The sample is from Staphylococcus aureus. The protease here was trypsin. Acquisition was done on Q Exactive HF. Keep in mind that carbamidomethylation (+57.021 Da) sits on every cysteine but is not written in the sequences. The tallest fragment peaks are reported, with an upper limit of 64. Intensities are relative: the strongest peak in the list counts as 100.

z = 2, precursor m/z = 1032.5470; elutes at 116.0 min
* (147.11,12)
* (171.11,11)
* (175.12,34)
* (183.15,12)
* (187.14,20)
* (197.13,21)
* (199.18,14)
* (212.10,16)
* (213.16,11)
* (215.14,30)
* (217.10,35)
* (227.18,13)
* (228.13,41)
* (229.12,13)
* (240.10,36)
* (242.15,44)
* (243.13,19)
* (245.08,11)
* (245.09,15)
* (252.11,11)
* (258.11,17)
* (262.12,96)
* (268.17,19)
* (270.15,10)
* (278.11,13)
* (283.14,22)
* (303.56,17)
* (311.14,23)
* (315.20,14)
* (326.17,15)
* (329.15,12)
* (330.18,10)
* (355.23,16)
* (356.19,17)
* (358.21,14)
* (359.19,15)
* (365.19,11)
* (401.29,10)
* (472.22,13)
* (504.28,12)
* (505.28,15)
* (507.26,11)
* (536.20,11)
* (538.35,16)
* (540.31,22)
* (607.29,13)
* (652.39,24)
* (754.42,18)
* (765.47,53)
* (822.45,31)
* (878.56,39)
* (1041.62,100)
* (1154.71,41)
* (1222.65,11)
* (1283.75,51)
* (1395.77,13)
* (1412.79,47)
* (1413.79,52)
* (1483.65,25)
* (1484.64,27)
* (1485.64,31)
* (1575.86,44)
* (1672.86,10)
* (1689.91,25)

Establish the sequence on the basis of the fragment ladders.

From precursor m/z 1032.5470 and charge 2+, the neutral mass comes to 2063.079 Da.

From a start of water plus a proton (19.018), the y ions read from the C-terminal end:
y1 175.12: +156.10 = R
y3 401.29: +226.17 = perhaps L/I + L/I
y4 538.35: +137.06 = H
y5 652.39: +114.04 = N
y6 765.47: +113.08 = L/I
y7 878.56: +113.09 = L/I
y8 1041.62: +163.06 = Y
y9 1154.71: +113.09 = L/I
y10 1283.75: +129.04 = E
y11 1412.79: +129.04 = E
y12 1575.86: +163.07 = Y
y13 1689.91: +114.05 = N
Subtracting the last y ion from MH+: 374.18 = a stretch that the mass alone does not identify

So far the sequence reads (374.18 Da)NYEELYLLNH(226.17 Da)R, with masses in place of the unread parts. Each L may be isoleucine.

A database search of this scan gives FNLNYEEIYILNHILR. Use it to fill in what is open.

Gap 374.18 -> FNL (374.195)
Gap 226.17 -> IL (226.168)
Its calculated mass is 2063.084 Da, and the precursor gives 2063.079.

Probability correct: 99%
Assignments: 175.12 = y1, 199.18 = int(IL-CO), 215.14 = int(EI-CO), 227.18 = int(IL), 228.13 = int(NL), 243.13 = int(EI), 245.09 = b2-NH3, 252.11 = int(NH), 262.12 = b2, 278.11 = int(NY), 365.19 = int(LNH), 401.29 = y3, 472.22 = b4-NH3, 504.28 = int(YILN), 536.20 = int(NYEE), 538.35 = y4, 652.39 = y5, 765.47 = y6, 878.56 = y7, 1041.62 = y8, 1154.71 = y9, 1283.75 = y10, 1395.77 = y11-NH3, 1412.79 = y11, 1413.79 = y11 M+1, 1575.86 = y12, 1672.86 = y13-NH3, 1689.91 = y13